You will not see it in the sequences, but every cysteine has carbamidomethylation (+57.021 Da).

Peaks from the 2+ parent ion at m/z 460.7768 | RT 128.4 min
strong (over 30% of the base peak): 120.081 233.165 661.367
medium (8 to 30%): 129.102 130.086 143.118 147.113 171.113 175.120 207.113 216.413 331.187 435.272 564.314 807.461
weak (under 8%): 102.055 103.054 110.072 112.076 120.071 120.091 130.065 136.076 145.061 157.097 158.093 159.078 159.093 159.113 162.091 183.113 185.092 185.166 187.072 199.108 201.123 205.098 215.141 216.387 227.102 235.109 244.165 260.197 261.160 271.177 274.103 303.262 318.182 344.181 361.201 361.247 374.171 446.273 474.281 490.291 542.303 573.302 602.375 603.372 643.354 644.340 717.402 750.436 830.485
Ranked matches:
1. IGFLETLK	confident
Modifications: none
Formula: C44H73N9O12
Precursor error: +1.3 ppm
Intensity explained: 49%
Cleavages seen: 7 of 7
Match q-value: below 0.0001
Order not fixed by the main ion series: none
Fragment annotation: imm E 102.055; imm F 120.081; y1-H2O 129.102; y1-NH3 130.086; a2 143.118; y1 147.113; b2 171.113; int. GF 205.098; int. TL 215.141; int. FL-CO 233.165; y2 260.197; int. FL 261.160; b3 318.182; int. LET 344.181; y3 361.247; y4 490.291; b5-H2O 542.303; y5 603.372; b6-H2O 643.354; y6 750.436; y7 807.461

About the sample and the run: The sample comes from Homo sapiens. Sample conditions: material: brain tissue; clinical group: control. The digest was prepared with trypsin. Instrument = Q Exactive HF; fragmentation = HCD.